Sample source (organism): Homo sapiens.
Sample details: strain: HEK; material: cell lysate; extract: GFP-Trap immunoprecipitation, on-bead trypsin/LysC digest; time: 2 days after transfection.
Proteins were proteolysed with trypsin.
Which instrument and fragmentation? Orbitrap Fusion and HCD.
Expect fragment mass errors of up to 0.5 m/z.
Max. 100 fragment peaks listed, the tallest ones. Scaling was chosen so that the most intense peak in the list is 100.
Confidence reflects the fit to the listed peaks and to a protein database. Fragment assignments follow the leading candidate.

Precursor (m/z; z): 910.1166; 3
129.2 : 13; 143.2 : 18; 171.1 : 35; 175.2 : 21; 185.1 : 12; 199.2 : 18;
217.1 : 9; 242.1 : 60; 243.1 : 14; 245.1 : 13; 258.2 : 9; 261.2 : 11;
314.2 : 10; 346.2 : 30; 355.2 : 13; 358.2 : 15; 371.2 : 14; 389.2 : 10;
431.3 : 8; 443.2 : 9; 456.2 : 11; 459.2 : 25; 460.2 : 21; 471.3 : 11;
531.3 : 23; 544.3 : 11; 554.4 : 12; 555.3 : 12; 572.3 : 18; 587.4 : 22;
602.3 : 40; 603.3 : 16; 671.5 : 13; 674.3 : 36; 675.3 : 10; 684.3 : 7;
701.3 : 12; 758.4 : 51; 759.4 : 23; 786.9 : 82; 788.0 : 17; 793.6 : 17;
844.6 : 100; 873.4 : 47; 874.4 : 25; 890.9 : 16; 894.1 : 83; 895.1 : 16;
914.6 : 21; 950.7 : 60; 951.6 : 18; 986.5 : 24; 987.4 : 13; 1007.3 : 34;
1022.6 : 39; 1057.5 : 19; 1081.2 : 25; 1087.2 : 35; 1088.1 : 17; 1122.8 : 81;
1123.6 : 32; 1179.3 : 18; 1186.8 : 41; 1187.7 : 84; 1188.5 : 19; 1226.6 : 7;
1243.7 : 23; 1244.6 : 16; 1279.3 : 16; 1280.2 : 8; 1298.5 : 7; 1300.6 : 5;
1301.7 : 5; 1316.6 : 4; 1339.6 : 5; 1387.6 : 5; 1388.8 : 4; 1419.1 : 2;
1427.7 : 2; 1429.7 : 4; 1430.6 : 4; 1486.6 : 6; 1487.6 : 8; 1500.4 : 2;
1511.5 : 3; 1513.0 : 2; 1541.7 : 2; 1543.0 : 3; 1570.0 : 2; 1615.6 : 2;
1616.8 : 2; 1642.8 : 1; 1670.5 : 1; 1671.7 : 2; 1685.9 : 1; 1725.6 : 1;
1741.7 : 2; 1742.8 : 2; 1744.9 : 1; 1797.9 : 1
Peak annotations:
y1 +R	175.2
y3 +VD	389.2
y4 +A	460.2
y5 +A	531.3
y6 +A	602.3
y7 +V	701.3
y8 +G	758.4
y9 +D	873.4
y10 +L	986.5
y11 +A	1057.5
y13 +DE	1301.7
y14 +Q	1429.7
y15 2+ +R	793.6
y17 2+ +LE	914.6
y19 2+ +SE	1022.6
y20 2+ +E	1087.2
y21 2+ +A	1122.8
y23 2+ +LE	1243.7
y24 2+ +A	1279.3
y25 3+ +L	890.9
b2 +GL	171.1
b3 +A	242.1
b4 +L	355.2
b6 +EA	555.3
b12	1298.5
b14 +QD	1541.7
b16 +EA	1741.7
y4-NH3	443.2
a2	143.2
a5	456.2
y22 2+ or y12	1186.8
y6 13C	603.3
y8 13C	759.4
y9 13C	874.4
y10 13C	987.4
y14 13C	1430.6
b16 13C	1742.8
Candidate: GLALEAESELERQDEALDGVAAAVDR picked at isotope +1
Match probability: 0.45
Could also be: GLALEAESELERQ[+0.9840]DEALDGVAAAVDR 0.40
A deamidated peptide is hard to tell from a heavier isotope of the unmodified one.
Protein: Synaptosomal-associated protein 47 (SNAP47, Q5SQN1)
Precursor neutral mass: 2727.328 Da (M+1 peak)